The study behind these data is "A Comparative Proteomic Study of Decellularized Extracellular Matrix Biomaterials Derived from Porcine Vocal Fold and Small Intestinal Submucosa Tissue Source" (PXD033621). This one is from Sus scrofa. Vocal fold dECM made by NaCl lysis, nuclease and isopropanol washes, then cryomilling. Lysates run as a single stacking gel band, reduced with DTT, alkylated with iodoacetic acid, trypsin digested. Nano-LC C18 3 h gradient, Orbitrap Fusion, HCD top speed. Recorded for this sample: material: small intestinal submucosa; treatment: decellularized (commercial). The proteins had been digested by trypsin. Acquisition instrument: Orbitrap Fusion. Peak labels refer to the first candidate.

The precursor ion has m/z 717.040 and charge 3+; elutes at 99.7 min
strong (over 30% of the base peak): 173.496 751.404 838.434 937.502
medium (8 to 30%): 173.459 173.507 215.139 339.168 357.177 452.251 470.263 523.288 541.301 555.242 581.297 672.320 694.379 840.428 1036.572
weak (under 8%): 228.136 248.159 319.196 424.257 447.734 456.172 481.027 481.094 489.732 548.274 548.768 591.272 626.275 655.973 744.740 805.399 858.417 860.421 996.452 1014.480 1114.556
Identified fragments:
y_2 248.159
y_3 319.196
y_5 581.297
y_6 694.379
y_7 751.404
y_8 838.434
y_9 937.502
y_10 1036.572
y_17²⁺ 840.428
b_3 357.177
b_4 470.263
b_5 541.301
b_10 1014.480
b_3-H2O 339.168
b_4-H2O 452.251
b_5-H2O 523.288
b_10-H2O 996.452
a_2 215.139
internal IN 228.136
Leading candidate: EINLAPDSSSVVVSGLM[Dioxidation]VATK
Est. probability: 90%
Mods: dioxidation on M17
Calculated monoisotopic mass: 2148.0984 Da
Matched intensity: 57%
Observed mass: 2148.098 Da
Order not fixed by the main ion series: E1-N3, P6-S10, M17-V18, T20-K21